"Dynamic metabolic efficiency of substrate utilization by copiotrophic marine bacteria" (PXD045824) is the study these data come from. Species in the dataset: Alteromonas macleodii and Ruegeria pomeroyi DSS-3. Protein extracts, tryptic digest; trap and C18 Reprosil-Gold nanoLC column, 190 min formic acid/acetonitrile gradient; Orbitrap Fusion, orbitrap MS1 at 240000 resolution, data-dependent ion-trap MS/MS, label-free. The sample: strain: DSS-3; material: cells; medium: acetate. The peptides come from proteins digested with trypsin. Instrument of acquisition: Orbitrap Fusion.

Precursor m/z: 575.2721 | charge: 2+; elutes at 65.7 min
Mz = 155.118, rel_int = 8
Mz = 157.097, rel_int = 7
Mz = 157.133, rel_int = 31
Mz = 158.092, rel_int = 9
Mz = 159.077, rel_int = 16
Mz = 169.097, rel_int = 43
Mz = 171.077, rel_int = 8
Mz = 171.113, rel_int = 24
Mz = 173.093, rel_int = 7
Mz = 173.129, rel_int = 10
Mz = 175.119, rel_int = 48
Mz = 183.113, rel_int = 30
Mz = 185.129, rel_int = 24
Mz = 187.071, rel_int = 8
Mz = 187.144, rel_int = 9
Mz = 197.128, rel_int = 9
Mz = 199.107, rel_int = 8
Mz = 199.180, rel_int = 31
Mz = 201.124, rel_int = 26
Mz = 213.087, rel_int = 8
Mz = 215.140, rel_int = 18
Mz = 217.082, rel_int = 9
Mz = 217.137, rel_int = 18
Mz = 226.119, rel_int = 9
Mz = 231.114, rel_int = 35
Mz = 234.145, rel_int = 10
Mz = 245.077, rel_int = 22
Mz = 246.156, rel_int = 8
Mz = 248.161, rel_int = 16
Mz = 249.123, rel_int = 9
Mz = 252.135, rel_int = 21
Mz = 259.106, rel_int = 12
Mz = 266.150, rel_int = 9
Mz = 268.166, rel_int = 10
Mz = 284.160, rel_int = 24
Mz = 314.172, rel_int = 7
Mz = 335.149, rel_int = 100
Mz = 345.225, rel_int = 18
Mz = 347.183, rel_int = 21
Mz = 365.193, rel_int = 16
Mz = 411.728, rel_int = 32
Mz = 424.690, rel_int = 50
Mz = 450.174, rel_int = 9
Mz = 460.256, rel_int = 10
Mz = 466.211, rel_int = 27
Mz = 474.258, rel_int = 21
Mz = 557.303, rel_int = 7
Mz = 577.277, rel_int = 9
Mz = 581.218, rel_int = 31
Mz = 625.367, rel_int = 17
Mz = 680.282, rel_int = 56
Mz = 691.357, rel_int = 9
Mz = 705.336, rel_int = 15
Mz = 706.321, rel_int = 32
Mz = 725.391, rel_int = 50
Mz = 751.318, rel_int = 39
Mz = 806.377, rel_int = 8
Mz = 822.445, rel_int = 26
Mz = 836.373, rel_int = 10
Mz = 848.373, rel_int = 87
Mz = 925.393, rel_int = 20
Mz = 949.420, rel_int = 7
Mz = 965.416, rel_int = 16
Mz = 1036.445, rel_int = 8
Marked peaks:
335.15	y2
848.37	y7
680.28	y5
424.69	y7^2+
175.12	y1
169.10	internal PA
751.32	y6
231.11	internal VM
581.22	y4
183.11	b2-H2O
466.21	y8-H2O^2+
201.12	b2
284.16	b3-H2O
171.11	internal AV
173.13	a2
268.17	internal PAV
450.17	y3
158.09	y1-NH3
1036.45	y9
199.11	internal TP
949.42	y8
Match: LSTPAVMDC(cam)R
Match confidence: firm
Not ruled out: nothing close
Molecular formula: C46H80N14O16S2
Explained intensity: 50%
Bonds covered: 9 of 9
Organism: Ruegeria pomeroyi
Measured neutral mass: 1148.530 Da
Residues the ladder does not order: none